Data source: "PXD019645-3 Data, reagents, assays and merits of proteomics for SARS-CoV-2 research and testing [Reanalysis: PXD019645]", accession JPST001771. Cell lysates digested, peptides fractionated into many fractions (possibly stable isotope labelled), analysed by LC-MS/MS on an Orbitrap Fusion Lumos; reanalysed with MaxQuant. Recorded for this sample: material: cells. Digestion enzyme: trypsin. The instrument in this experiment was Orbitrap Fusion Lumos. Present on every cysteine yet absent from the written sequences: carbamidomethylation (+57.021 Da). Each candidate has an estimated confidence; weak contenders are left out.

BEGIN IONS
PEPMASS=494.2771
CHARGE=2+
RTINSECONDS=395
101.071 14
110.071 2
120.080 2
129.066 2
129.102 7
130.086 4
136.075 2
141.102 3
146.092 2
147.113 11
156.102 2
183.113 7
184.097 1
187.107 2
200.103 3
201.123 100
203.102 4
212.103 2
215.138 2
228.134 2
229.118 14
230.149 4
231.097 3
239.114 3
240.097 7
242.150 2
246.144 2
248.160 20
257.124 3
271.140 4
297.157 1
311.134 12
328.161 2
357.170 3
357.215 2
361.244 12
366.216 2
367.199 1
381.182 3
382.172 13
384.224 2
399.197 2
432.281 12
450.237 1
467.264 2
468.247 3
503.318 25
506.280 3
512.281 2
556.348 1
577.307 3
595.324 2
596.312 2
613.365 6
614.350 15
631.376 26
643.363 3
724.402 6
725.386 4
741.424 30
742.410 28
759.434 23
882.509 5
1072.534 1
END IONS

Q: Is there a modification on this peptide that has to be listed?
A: No, nothing to report.

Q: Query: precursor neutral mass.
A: Computed: 986.540 Da. Method: (m/z − 1.00728) × 2.

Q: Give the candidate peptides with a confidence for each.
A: {"DLQQAALTK": "very high"}

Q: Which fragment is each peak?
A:
mz,ion
101.071,immonium Q
129.102,y1-H2O
130.086,y1-NH3
147.113,y1
200.103,internal QA
201.123,a2
215.138,internal LT
229.118,b2
230.149,y2-H2O
242.150,internal LQ
248.160,y2
257.124,internal QQ
271.140,internal QAA
328.161,internal QQA
357.215,internal AALT
361.244,y3
384.224,internal QAAL
399.197,internal QQAA
432.281,y4
503.318,y5
613.365,y6-H2O
614.350,y6-NH3
631.376,y6
741.424,y7-H2O
742.410,y7-NH3
759.434,y7

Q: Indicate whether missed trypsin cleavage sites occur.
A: Count: 0.

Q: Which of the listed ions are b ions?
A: b2.

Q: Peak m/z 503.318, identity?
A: What appears at m/z 503.318 is y5, namely the last 5 residues (AALTK), charge 1+.